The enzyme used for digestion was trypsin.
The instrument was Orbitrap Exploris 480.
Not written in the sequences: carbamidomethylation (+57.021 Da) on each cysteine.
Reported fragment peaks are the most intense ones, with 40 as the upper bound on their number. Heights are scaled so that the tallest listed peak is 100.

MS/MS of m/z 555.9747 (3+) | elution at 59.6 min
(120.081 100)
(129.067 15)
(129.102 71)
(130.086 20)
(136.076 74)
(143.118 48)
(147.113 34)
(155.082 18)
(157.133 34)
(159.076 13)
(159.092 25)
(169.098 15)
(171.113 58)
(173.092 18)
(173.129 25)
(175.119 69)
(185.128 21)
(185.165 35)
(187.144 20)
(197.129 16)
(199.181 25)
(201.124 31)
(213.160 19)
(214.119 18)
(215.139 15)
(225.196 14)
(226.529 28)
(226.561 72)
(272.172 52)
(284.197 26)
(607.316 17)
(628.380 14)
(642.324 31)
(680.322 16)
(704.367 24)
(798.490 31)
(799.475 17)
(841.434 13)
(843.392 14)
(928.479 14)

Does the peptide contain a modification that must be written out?
No modifications to list.

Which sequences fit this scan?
{"VALVAGGGLSHFVGEPR": "99%"}

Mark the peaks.
imm. F at 120.081, y1 at 175.119, b2 at 171.113, y2 at 272.172, a2 at 143.118, y13++ at 642.324, b3 at 284.197, y6 at 704.367, y7 at 841.434

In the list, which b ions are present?
b2 and b3.

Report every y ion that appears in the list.
y1, y2, y6, y7 and y13.

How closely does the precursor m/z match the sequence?
From the calculated m/z, 555.9739, an error of +1.5 ppm follows.

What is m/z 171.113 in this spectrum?
Peak m/z 171.113 -> b2: the first 2 residues (VA), charge 1+.